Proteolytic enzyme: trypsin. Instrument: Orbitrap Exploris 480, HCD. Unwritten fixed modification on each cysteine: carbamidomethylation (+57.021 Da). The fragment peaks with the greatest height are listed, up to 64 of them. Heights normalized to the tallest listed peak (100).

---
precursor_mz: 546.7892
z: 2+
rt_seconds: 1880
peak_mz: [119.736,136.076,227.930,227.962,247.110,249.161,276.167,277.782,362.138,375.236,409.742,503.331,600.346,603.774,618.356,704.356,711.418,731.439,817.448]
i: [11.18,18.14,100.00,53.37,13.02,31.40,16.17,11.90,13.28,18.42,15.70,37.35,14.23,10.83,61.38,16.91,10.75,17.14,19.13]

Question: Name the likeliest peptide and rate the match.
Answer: [Gln->pyro-Glu]-QYSLDKVTR
How sure: near certain, 99%
Not ruled out: nothing close

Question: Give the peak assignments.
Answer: 136.076 [imm. Y], 247.110 [a2], 276.167 [y2], 362.138 [b3], 375.236 [y3], 409.742 [y7 2+], 503.331 [y4], 600.346 [y5-H2O], 618.356 [y5], 731.439 [y6]

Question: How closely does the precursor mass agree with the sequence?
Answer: m/z (calc) = 546.7878; error = +2.5 ppm.